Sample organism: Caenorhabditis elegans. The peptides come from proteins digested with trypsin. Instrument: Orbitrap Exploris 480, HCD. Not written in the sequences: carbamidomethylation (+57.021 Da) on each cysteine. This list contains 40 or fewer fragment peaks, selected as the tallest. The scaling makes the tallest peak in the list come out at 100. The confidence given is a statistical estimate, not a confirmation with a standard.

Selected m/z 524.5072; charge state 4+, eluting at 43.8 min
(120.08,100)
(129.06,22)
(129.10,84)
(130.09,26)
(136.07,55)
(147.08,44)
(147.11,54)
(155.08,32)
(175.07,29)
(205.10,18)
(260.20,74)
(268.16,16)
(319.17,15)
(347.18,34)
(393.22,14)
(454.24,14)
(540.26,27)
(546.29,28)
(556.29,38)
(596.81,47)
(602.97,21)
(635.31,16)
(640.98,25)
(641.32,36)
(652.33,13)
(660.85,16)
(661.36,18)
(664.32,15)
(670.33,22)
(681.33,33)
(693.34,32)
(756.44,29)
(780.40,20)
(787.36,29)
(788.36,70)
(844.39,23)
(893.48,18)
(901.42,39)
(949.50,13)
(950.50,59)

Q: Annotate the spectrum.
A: 120.08 = Imm-F, 136.07 = Imm-Y, 596.81 = y10(2+), 147.08 = a2, 556.29 = y4, 347.18 = y5(2+), 693.34 = y5, 175.07 = b2, 540.26 = y9(2+), 602.97 = y15(3+), 661.36 = y11(2+) iso1, 660.85 = y11(2+), 393.22 = y3, 454.24 = y7(2+), 652.33 = y11-NH3(2+)

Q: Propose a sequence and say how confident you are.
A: SSNDEELKLGDTLHYFAR (confidence 0.99)

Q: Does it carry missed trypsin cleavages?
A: Cleavage was missed after K8, for a total of 1.